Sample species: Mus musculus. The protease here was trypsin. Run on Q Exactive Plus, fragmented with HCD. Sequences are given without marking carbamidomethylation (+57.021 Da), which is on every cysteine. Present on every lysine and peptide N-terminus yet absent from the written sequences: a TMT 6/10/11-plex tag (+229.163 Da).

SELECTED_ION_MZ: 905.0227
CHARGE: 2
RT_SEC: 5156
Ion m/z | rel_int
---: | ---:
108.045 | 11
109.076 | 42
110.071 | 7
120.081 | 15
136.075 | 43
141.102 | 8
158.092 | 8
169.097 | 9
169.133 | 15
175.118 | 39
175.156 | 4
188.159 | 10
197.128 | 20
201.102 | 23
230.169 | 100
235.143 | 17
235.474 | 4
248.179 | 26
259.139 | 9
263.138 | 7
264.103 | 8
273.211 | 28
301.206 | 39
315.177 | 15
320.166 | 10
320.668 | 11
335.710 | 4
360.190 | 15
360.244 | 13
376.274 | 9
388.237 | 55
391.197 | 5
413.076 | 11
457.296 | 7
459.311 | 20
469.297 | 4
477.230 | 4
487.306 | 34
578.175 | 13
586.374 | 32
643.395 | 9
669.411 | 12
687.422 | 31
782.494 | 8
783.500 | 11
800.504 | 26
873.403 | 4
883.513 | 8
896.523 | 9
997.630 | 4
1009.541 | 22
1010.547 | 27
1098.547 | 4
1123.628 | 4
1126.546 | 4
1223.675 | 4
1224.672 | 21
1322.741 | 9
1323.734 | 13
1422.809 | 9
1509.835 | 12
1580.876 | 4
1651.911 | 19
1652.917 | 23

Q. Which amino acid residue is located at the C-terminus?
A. Arginine [R].

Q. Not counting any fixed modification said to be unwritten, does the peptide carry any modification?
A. No.

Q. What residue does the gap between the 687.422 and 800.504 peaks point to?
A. The residue matching the gap of 113.082 is leucine or isoleucine (L/I), residue mass 113.084.

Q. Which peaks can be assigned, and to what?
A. intact tag (230.169) | b2 (388.237) | immonium Y (136.075) | b1 (301.206) | y1 (175.118) | b3 (487.306) | b4 (586.374) | b5 (687.422) | a1 (273.211) | y8+i (1010.547) | b6 (800.504) | y8 (1009.541) | internal PV (197.128) | a3 (459.311) | internal VY-CO (235.143) | internal PVY (360.190) | immonium F (120.081) | internal PV-CO (169.133) | y11+i (1323.734) | a2 (360.244) | b5-H2O (669.411) | y11 (1322.741) | y2-NH3 (259.139) | b6-H2O (782.494) | y1-NH3 (158.092) | internal VY (263.138) | internal YLN (391.197) | y10 (1223.675) | b3-H2O (469.297)

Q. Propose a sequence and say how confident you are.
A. ASVVTLPVYLNFTR
Confidence: secure, 99%

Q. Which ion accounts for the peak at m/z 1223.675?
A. At m/z 1223.675: y10, corresponding to the last 10 residues (TLPVYLNFTR), charge 1+.

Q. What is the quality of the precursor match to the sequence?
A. The computed m/z is 905.0272; the error is therefore -5.0 ppm.

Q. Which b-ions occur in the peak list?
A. b1, b2, b3, b4, b5 and b6.